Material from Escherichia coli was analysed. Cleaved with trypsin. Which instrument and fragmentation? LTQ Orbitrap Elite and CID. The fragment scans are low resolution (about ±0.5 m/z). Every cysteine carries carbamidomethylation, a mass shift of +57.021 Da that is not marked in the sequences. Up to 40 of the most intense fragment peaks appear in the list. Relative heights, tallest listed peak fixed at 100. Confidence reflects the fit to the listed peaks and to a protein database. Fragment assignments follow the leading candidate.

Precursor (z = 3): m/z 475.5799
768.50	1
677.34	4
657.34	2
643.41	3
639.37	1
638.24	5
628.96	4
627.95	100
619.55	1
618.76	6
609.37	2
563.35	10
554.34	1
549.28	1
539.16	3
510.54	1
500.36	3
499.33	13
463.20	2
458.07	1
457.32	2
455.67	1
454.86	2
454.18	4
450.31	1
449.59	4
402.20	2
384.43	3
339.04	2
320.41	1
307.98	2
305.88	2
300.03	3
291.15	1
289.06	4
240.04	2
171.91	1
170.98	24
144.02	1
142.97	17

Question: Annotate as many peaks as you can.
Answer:
mz,ion
449.59,y7^2
627.95,y10^2
677.34,y11^2
170.98,b2
300.03,b3
142.97,a2
499.33,y8^2 or a5
563.35,y9^2 or y4-H2O

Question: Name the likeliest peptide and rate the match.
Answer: AVEQVSTEMFRK
Assignment confidence: 0.99

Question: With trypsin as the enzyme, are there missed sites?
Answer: 1; cleavage was missed after R11.